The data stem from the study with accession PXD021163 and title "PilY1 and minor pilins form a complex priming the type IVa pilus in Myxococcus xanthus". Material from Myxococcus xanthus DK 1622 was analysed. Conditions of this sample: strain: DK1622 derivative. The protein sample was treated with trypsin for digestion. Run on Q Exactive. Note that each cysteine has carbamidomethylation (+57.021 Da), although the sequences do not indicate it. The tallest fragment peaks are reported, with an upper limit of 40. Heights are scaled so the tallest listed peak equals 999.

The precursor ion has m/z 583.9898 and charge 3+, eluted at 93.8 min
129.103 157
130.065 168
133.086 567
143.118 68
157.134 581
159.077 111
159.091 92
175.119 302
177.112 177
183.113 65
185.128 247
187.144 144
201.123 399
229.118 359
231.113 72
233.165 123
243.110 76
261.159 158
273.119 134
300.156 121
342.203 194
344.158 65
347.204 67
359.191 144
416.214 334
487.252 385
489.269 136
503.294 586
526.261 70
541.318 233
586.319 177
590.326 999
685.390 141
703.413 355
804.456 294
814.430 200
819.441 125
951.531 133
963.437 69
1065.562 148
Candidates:
#1 ASNASLIAAFTLSGVTAR	confident
PTMs: none; Formula: C76H128N22O25; Precursor mass error: +3.1 ppm; Bond coverage: 10 of 17; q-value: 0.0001; Observed mass: 1748.948 Da; Order not fixed by the main ion series: A1-S2, S5-A9, G14-V15, T16-A17
Matched peaks:
- b2, 159.08
- y1, 175.12
- b3, 273.12
- b4, 344.16
- y3, 347.20
- y5, 503.29
- b6-H2O, 526.26
- y6, 590.33
- y7, 703.41
- y8, 804.46
- y9, 951.53
Likely interfering peptide: IPIPEWTVEVVAGPDK, charge 3, m/z 583.99; its peaks: y3 359.19, y4 416.21, y5 487.25, y6 586.32, y7 685.39, y8 814.43, b9 1065.56